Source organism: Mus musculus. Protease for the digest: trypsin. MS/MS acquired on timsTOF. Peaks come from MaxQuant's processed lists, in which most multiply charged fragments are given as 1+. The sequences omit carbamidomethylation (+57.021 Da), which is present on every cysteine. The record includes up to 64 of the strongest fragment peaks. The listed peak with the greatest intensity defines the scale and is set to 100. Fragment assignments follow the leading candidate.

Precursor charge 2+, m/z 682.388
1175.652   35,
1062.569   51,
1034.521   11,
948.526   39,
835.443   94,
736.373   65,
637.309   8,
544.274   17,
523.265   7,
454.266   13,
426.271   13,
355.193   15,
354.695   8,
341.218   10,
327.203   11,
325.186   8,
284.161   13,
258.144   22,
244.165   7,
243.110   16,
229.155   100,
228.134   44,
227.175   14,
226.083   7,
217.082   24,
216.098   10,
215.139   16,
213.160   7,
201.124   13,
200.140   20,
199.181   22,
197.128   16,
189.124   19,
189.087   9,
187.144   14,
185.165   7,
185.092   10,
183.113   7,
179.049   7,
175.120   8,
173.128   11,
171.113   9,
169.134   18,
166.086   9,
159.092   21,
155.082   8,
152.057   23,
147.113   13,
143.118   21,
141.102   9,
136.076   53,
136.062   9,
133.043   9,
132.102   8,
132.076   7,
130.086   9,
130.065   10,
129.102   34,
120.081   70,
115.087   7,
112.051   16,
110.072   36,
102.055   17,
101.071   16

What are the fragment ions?
mz,ion
101.07,immonium Q
110.07,immonium H
143.12,a2+
171.11,b2+
189.12,y2+
327.20,internal-VIN
341.22,internal-INL
426.27,internal-NVVI
523.27,b5+
637.31,b6+
736.37,b7+
835.44,b8+
948.53,b9+
1062.57,b10+
1175.65,b11+

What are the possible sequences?
AVQHSNVVINLIG (confidence 0.99)

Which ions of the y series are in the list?
y2.

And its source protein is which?
NADH dehydrogenase [ubiquinone] 1 alpha subcomplex subunit 9, mitochondrial (Ndufa9, Q9DC69), residues 119 to 131.

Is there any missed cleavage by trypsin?
It has none.

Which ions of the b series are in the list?
b2, b5, b6, b7, b8, b9, b10 and b11.